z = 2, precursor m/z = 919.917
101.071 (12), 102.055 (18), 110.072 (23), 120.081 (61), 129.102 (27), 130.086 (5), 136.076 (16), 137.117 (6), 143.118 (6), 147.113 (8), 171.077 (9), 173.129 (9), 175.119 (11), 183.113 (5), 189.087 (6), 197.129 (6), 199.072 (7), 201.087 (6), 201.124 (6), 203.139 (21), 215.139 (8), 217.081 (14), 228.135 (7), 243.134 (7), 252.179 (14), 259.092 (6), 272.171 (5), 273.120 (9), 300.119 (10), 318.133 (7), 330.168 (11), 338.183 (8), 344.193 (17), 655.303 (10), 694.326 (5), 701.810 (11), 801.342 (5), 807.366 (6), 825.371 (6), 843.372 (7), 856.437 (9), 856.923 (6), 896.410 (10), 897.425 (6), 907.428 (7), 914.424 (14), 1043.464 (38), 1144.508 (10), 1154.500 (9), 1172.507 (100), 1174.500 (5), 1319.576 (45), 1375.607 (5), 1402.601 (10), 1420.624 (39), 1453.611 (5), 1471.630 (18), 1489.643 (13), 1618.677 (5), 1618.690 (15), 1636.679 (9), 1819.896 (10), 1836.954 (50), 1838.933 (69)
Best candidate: SIHSETSTAEEFTSELA [0.99]
Share of listed intensity explained: 59%
From protein: Marker of proliferation Ki-67 (MKI67, A0A8V0XI12)
Neutral mass: 1837.819 Da
Ion assignments: 102.055 = imm E | 110.072 = imm H | 120.081 = imm F | 171.077 = int. TS-H2O | 173.129 = a_2 | 183.113 = b_2-H2O | 189.087 = int. TS | 199.072 = int. SE-H2O | 201.087 = int. AE | 201.124 = b_2 | 203.139 = y_2 | 215.139 = int. EL-CO | 217.081 = int. SE | 243.134 = int. EL | 259.092 = int. EE | 330.168 = int. SEL | 338.183 = b_3 | 655.303 = b_6 | 701.810 = b_13-H2O++ | 825.371 = b_8-H2O | 896.410 = b_9-H2O | 914.424 = b_9 | 1043.464 = b_10 | 1144.508 = a_11 | 1154.500 = b_11-H2O | 1172.507 = b_11 | 1319.576 = b_12 | 1402.601 = b_13-H2O | 1420.624 = b_13 | 1489.643 = b_14-H2O | 1618.690 = b_15-H2O

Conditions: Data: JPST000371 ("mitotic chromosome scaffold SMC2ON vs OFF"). Sample from Gallus gallus. Sample details: material: mitotic chromosome scaffold; silac mix: SMC2 on versus SMC2 off. The digesting enzyme was trypsin. The instrument was LTQ Orbitrap Velos.